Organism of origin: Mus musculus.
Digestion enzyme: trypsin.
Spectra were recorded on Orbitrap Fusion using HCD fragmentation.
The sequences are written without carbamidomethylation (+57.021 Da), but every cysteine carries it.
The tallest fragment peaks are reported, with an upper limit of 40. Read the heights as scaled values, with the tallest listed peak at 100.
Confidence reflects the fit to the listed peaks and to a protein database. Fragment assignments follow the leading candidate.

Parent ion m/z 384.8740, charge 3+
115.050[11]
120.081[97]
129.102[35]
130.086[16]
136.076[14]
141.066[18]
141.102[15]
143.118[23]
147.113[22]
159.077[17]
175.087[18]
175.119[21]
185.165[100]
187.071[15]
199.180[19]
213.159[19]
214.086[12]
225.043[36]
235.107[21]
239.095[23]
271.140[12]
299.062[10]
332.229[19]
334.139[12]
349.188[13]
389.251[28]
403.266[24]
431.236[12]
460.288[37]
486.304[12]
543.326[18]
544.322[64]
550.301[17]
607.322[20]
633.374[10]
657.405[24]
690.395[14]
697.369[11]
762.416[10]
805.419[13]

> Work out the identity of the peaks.
147.113 = y1+ +K | 389.251 = y2+ +K(+114.04) | 460.288 = y3+ +A | 607.322 = y4+ +M(+15.99) | 213.159 = b2+ +LV | 129.102 = y1-H2O+ | 130.086 = y1-NH3+ | 543.326 = y4-CH4SO+ | 690.395 = y5-CH4SO+ | 805.419 = y6-CH4SO+ | 185.165 = a2+ | 334.139 = internal-ADF | 120.081 = immonium F

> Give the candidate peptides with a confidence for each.
LVADFM(+15.99)AK(+114.04)K
Probability: 99%
Alternative assignments: n/a

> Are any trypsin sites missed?
No missed sites.